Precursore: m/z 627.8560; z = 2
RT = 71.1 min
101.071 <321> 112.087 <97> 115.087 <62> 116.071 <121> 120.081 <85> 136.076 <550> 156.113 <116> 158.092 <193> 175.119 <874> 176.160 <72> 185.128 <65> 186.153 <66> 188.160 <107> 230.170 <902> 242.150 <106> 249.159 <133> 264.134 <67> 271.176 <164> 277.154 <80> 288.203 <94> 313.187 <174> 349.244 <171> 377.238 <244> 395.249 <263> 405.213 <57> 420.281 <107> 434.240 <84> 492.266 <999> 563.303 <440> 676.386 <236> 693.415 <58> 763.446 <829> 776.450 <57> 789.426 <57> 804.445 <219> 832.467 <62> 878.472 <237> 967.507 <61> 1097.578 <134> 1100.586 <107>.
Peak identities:
  175.119 y1 +R
  288.203 y2 +L
  763.446 y6
  878.472 y7 +N[Deamidated]
  377.238 b1 +[TMT6plex]-F
  492.266 b2 +N[Deamidated]
  563.303 b3 +A
  676.386 b4 +L
  804.445 b5 +Q
  967.507 b6 +Y
  158.092 y1-NH3
  271.176 y2-NH3
  434.240 y3-NH3
  349.244 a1
  776.450 a5
  185.128 int AL
  242.150 int LQ
  249.159 int YL-CO
  277.154 int YL
  313.187 int ALQ
  405.213 int LQY
  101.071 Imm-Q
  112.087 Imm-R-NH3
  120.081 Imm-F
  136.076 Imm-Y
  230.170 intact tag
Top candidate: [TMT6plex]-FN[Deamidated]ALQYLR (confidence 0.99)
Modified residues: a TMT 6/10/11-plex tag on the N-terminus and deamidation on N2
Elemental formula: C56[13C]4H92N13[15N]O15
Intensity explained: 84%
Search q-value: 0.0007
Source protein: Lumican (LUM, P51884)
Organism: Homo sapiens

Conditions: The sample was obtained from Homo sapiens. Sample details: run type: fraction series; material: corneal stroma tissue (surgical lenticule); clinical group: myopia; tmt channels: low myopia (3 pools) and high myopia (3 pools); fraction: fraction 11. Digestion: trypsin. Run on Q Exactive, fragmented with HCD.